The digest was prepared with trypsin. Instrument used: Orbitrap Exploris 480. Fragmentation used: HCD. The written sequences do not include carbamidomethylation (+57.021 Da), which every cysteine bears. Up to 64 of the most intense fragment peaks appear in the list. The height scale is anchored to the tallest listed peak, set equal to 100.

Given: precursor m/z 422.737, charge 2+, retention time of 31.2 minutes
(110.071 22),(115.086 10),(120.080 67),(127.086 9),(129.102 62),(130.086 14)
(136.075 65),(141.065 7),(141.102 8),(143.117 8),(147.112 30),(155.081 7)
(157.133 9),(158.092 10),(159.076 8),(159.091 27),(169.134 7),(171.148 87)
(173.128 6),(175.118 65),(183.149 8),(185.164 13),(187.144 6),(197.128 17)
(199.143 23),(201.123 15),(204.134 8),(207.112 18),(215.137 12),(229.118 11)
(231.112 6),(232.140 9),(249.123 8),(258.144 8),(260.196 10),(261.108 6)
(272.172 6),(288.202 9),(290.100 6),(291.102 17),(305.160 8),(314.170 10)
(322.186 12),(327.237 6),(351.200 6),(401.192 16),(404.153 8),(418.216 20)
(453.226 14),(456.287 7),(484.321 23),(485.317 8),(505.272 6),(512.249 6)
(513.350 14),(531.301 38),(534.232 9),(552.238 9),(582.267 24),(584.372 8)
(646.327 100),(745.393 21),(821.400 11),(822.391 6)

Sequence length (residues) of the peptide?
The peptide is 7 residues long.

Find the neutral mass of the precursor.
The value is 843.459 Da, the product of (m/z − 1.00728) and 2.

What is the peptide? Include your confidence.
VVDIWGR (secure)

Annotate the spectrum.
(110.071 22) [unknown],(115.086 10) [unknown],(120.080 67) [unknown],(127.086 9) [unknown],(129.102 62) [unknown],(130.086 14) [unknown]
(136.075 65) [unknown],(141.065 7) [unknown],(141.102 8) [unknown],(143.117 8) [unknown],(147.112 30) [unknown],(155.081 7) [unknown]
(157.133 9) [unknown],(158.092 10) [y(1)-NH3+],(159.076 8) [unknown],(159.091 27) [immonium W],(169.134 7) [unknown],(171.148 87) [a(2)+]
(173.128 6) [unknown],(175.118 65) [y(1)+],(183.149 8) [unknown],(185.164 13) [unknown],(187.144 6) [unknown],(197.128 17) [unknown]
(199.143 23) [b(2)+],(201.123 15) [unknown],(204.134 8) [unknown],(207.112 18) [unknown],(215.137 12) [unknown],(229.118 11) [unknown]
(231.112 6) [unknown],(232.140 9) [y(2)+],(249.123 8) [unknown],(258.144 8) [unknown],(260.196 10) [unknown],(261.108 6) [unknown]
(272.172 6) [unknown],(288.202 9) [unknown],(290.100 6) [unknown],(291.102 17) [unknown],(305.160 8) [unknown],(314.170 10) [b(3)+]
(322.186 12) [unknown],(327.237 6) [unknown],(351.200 6) [unknown],(401.192 16) [y(3)-NH3+],(404.153 8) [unknown],(418.216 20) [y(3)+]
(453.226 14) [unknown],(456.287 7) [unknown],(484.321 23) [unknown],(485.317 8) [unknown],(505.272 6) [unknown],(512.249 6) [unknown]
(513.350 14) [unknown],(531.301 38) [y(4)+],(534.232 9) [unknown],(552.238 9) [unknown],(582.267 24) [unknown],(584.372 8) [unknown]
(646.327 100) [y(5)+],(745.393 21) [y(6)+],(821.400 11) [unknown],(822.391 6) [unknown]

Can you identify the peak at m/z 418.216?
That's y(3)+ at m/z 418.216, in other words the last 3 residues (WGR), charge 1+.

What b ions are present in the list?
b2 and b3.

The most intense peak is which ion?
Assignment for m/z 646.327: y(5)+, i.e. the last 5 residues (DIWGR), charge 1+.

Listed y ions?
y1, y2, y3, y4, y5 and y6.